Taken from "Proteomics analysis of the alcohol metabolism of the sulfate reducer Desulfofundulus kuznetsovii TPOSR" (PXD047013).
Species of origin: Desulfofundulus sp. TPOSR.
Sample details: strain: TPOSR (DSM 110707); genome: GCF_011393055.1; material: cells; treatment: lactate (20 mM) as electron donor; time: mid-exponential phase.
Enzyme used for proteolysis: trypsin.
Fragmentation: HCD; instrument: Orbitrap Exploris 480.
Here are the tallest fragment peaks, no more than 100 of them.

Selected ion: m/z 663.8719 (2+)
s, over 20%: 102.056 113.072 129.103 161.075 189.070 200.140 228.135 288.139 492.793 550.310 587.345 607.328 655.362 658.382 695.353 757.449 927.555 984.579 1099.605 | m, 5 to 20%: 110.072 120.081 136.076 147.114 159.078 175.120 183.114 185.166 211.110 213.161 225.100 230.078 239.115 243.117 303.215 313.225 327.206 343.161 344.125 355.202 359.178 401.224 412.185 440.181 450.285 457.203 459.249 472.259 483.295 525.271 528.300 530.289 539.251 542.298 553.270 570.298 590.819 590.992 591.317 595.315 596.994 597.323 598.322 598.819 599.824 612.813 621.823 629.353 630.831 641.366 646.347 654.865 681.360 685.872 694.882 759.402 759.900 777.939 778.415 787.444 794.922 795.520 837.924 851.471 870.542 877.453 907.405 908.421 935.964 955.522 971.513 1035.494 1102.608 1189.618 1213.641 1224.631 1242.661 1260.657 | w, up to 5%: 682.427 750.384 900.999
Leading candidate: LNDGGLVAHFRK
Confidence: very strong
Modifications: none | Theoretical neutral mass: 1325.7204 Da | Cleavages seen: 11 of 11 | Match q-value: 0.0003
Ion assignments: y1 (147.114), y2 (303.215), y3 (450.285), y4 (587.345), y5 (658.382), y6 (757.449), y7 (870.542), y8 (927.555), y9 (984.579), y9 2+ (492.793), y10 (1099.605), y10 2+ (550.310), y11 (1213.641), y11 2+ (607.328), b2 (228.135), b3 (343.161), b5 (457.203), b6 (570.298), b9 (877.453), b11 2+ (590.819), y1-H2O (129.103), y11-H2O 2+ (598.322), y11-NH3 2+ (598.819), b2-NH3 (211.110), b5-NH3 (440.181), b6-NH3 (553.270), a2 (200.140), a6 (542.298), precursor-H2O 2+ (654.865), precursor-NH3 2+ (655.362), internal-LV-CO (185.166), internal-LV (213.161), internal-ND (230.078), internal-GGLV (327.206), imm. H (110.072), imm. F (120.081)